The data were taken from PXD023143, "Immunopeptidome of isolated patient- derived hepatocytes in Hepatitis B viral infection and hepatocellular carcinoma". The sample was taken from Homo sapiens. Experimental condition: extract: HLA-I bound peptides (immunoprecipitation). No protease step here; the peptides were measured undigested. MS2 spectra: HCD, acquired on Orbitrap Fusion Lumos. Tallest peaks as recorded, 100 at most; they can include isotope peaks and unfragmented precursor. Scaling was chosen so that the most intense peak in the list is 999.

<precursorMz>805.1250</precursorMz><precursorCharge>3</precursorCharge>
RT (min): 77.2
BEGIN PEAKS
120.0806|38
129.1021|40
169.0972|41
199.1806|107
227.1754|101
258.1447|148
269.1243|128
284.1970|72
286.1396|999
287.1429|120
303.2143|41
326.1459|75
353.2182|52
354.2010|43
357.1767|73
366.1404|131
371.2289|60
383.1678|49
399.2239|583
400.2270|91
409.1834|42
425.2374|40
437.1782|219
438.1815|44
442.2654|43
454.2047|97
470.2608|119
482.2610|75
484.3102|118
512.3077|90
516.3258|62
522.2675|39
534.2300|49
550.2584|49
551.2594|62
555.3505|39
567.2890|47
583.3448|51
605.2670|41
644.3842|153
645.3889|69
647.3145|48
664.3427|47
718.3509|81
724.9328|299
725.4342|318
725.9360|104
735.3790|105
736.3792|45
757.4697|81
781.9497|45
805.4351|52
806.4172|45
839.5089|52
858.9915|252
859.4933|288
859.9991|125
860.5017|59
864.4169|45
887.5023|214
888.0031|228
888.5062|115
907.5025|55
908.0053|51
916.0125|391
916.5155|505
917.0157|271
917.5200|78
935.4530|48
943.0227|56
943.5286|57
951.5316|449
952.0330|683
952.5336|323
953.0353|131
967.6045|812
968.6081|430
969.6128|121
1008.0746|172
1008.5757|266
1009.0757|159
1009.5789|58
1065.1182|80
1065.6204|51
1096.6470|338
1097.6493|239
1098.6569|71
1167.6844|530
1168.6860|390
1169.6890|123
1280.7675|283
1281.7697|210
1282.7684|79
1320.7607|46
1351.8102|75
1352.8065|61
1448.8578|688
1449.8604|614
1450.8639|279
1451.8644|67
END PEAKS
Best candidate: DGILIAGGPGNPALAEPLIQNVRK
Confidence: confident, 99%
Molecular formula: C107H181N31O32
Error: +1.8 ppm
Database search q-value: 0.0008
Protein match: Carbamoyl-phosphate synthase [ammonia], mitochondrial (CPS1, P31327)
Position in protein: 257-280
Organism: Homo sapiens
Neutral mass: 2412.353 Da
Order taken from the database: D1-I3, P9-G10, P17-L18, N21-V22, R23-K24
Peak annotations: y1-H2O at 129.1021, internal PA at 169.0972, internal IL-CO at 199.1806, internal IL at 227.1754, a3 at 258.1447, internal PGN at 269.1243, internal GIL at 284.1970, b3 at 286.1396, b3 isotope at 287.1429, y2 at 303.2143, internal GPGN at 326.1459, internal PALA at 353.2182, a4 at 371.2289, b4 at 399.2239, b4 isotope at 400.2270, internal PALAE at 482.2610, y8++ at 484.3102, b5 at 512.3077, y4 at 516.3258, a6 at 555.3505, b6 at 583.3448, y5 at 644.3842, y5 isotope at 645.3889, y13++ at 724.9328, y13++ isotope at 725.4342, y13++ 2nd isotope at 725.9360, y6 at 757.4697, y14++ at 781.9497, y16++ at 858.9915, y16++ isotope at 859.4933, y16++ 2nd isotope at 859.9991, y16++ 3rd isotope at 860.5017, y17++ at 887.5023, y17++ isotope at 888.0031, y17++ 2nd isotope at 888.5062, y18-NH3++ at 907.5025, y18-NH3++ isotope at 908.0053, y18++ at 916.0125, y18++ isotope at 916.5155, y18++ 2nd isotope at 917.0157, y18++ 3rd isotope at 917.5200, y19-NH3++ at 943.0227, y19-NH3++ isotope at 943.5286, y19++ at 951.5316, y19++ isotope at 952.0330, y19++ 2nd isotope at 952.5336, y19++ 3rd isotope at 953.0353, y8 at 967.6045, y8 isotope at 968.6081, y8 2nd isotope at 969.6128, y20++ at 1008.0746, y20++ isotope at 1008.5757, y20++ 2nd isotope at 1009.0757, y20++ 3rd isotope at 1009.5789, y9 at 1096.6470, y9 isotope at 1097.6493, y9 2nd isotope at 1098.6569, y10 at 1167.6844, y10 isotope at 1168.6860, y10 2nd isotope at 1169.6890, y11 at 1280.7675, y11 isotope at 1281.7697, y11 2nd isotope at 1282.7684, y12 at 1351.8102, y12 isotope at 1352.8065, y13 at 1448.8578, y13 isotope at 1449.8604, y13 2nd isotope at 1450.8639, y13 3rd isotope at 1451.8644